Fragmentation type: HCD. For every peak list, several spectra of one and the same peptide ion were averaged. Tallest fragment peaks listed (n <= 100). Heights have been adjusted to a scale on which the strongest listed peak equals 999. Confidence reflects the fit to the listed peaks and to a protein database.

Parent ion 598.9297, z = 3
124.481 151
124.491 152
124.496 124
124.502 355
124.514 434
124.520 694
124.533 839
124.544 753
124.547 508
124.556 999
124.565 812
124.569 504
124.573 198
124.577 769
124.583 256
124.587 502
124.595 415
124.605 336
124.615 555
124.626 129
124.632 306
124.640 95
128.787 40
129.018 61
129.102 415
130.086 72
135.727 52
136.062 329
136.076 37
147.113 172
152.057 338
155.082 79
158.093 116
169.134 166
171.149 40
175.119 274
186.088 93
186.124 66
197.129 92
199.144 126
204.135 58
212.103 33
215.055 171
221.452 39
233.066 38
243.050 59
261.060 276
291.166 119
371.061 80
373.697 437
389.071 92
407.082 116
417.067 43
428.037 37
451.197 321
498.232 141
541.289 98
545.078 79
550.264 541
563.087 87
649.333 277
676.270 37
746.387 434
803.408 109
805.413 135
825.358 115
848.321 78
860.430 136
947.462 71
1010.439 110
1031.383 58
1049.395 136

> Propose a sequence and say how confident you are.
GKDSC[+57.0215]QGDSGGPVVC[+57.0215]SGK
Estimated probability: 99%

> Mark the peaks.
ion	m/z
y1-H2O+	129.102
y1-NH3+	130.086
y1+	147.113
b2+	186.124
y2+	204.135
y3+	291.166
y7++	373.697
y4+	451.197
y5+	550.264
y6+	649.333
b6+	676.270
y7+	746.387
y8+	803.408
b8+	848.321
y9+	860.430
y10+	947.462
b11-H2O+	1031.383
b11+	1049.395

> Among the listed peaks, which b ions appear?
b2, b6, b8 and b11.

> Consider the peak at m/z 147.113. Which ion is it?
What appears at m/z 147.113 is y1+, namely the last residue (K), charge 1+.

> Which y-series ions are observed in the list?
y1, y2, y3, y4, y5, y6, y7, y8, y9 and y10.